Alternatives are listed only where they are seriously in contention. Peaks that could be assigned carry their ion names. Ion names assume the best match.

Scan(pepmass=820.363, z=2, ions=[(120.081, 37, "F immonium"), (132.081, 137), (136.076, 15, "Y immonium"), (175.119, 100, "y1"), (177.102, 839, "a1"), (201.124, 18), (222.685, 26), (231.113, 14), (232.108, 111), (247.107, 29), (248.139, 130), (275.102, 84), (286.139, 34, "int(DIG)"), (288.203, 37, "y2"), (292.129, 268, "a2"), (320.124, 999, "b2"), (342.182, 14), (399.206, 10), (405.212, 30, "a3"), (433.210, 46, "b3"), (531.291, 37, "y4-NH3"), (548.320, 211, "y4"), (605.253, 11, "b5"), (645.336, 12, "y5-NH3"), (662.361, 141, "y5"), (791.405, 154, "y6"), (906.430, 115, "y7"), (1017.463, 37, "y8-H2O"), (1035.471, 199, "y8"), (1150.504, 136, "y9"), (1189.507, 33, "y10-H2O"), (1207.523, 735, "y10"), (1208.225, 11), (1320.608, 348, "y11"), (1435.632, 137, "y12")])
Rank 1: [Carbamidomethyl]-FDIGDEDENPYIR
Probability: 85%
Modifications: carbamidomethylation on the N-terminus
Chemical formula: C71H102N18O27
Monoisotopic mass: 1638.7162 Da
Explained intensity: 89%
Cleavages seen: 11 of 12
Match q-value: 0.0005
Order not shown by the fragments: P10-Y11

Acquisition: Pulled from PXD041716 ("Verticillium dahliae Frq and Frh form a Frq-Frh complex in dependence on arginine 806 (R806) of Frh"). The analysed material came from Verticillium dahliae JR2. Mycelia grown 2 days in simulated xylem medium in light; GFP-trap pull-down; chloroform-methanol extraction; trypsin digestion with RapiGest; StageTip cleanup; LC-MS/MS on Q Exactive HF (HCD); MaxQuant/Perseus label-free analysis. The enzyme used for digestion was trypsin. Recorded on Q Exactive HF. Charge deconvolution was applied to those fragments whose charge was readable.